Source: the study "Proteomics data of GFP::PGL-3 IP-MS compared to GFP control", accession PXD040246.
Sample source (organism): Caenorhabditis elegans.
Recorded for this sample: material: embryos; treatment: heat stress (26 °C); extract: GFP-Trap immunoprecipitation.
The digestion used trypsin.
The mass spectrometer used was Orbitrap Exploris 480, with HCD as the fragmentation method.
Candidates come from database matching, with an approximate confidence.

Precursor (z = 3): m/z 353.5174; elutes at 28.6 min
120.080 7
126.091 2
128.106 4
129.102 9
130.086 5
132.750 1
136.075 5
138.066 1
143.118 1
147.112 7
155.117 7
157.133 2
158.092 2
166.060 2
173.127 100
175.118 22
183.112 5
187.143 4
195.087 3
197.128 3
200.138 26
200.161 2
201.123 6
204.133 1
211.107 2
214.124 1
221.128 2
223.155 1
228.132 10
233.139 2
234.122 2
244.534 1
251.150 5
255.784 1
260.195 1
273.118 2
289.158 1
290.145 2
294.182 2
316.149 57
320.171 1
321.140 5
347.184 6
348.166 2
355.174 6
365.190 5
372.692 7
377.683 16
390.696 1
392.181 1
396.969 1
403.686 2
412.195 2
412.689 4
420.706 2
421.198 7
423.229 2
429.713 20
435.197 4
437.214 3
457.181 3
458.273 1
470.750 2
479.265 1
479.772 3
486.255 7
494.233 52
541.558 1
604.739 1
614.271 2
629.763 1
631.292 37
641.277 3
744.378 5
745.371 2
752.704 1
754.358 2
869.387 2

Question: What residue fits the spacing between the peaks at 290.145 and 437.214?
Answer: The spacing of 147.069 matches phenylalanine (F), whose residue mass is 147.068.

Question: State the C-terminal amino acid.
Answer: R, arginine.

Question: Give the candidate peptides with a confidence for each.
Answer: SLNLHGFDR (high, 99%)

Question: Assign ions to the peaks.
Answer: 175.118 (y1+ +R), 290.145 (y2+ +D), 437.214 (y3+ +F), 494.233 (y4+ +G), 631.292 (y5+ +H), 316.149 (y5++), 744.378 (y6+ +L), 372.692 (y6++), 429.713 (y7++ +N), 486.255 (y8++ +L), 201.123 (b2+ +SL), 158.092 (y1-NH3+), 273.118 (y2-NH3+), 614.271 (y5-NH3+), 420.706 (y7-H2O++), 421.198 (y7-NH3++), 183.112 (b2-H2O+), 173.127 (a2+), 195.087 (internal HG), 200.138 (internal LN-CO), 223.155 (internal LH-CO), 228.132 (internal LN), 251.150 (internal LH), 365.190 (internal NLH), 457.181 (internal HGFD), 120.080 (Imm-F)

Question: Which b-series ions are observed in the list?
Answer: b2.

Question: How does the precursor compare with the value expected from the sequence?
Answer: Theory gives m/z 353.5174; the error is then -0.1 ppm.

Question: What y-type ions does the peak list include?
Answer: y1, y2, y3, y4, y5, y6, y7 and y8.

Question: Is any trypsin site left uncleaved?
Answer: There are none.